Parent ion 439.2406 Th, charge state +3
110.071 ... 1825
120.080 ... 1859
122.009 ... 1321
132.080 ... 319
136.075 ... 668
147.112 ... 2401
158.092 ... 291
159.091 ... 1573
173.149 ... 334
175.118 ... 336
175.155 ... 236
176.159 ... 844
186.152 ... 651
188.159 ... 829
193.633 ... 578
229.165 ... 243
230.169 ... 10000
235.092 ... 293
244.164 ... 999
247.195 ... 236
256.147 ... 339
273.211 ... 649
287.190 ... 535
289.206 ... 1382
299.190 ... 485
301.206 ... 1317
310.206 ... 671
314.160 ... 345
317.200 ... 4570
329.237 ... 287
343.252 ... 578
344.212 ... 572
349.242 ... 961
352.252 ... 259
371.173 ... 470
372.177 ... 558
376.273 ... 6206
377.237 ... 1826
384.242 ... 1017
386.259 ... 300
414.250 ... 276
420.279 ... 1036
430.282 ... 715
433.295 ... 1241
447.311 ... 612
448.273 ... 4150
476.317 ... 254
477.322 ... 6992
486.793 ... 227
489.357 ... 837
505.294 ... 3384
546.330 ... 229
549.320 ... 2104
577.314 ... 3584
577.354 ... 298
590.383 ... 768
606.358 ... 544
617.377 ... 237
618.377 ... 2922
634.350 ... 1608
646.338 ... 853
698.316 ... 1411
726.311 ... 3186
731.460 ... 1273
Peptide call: [TMT6plex]-SPYC[Methylthio]ITK[TMT6plex] - 98%
Modifications: a TMT 6/10/11-plex tag on the N-terminus, methylthio (MMTS) blocking on C4 and a TMT 6/10/11-plex tag on K7; Monoisotopic mass: 1314.7082 Da; Mass error: -6.2 ppm; Explained intensity: 47%; Bond coverage: 6 of 6; Precursor neutral mass: 1314.700 Da; Order not shown by the fragments: none
Peak assignments:
y(1)	376.27
y(2)	477.32
b(1)	317.20
b(2)	414.25
b(3)	577.31
b(4)	726.31
y(3)-NH3²⁺	287.19
a(1)	289.21
a(2)	386.26
a(3)	549.32
a(4)	698.32
imm Y	136.08
cleaved tag	230.17

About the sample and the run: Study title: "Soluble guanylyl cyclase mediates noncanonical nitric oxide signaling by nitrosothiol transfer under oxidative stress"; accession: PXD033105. The study covers Mus musculus and Rattus norvegicus. The digesting enzyme was trypsin. Tandem mass spectra were obtained on Q Exactive HF.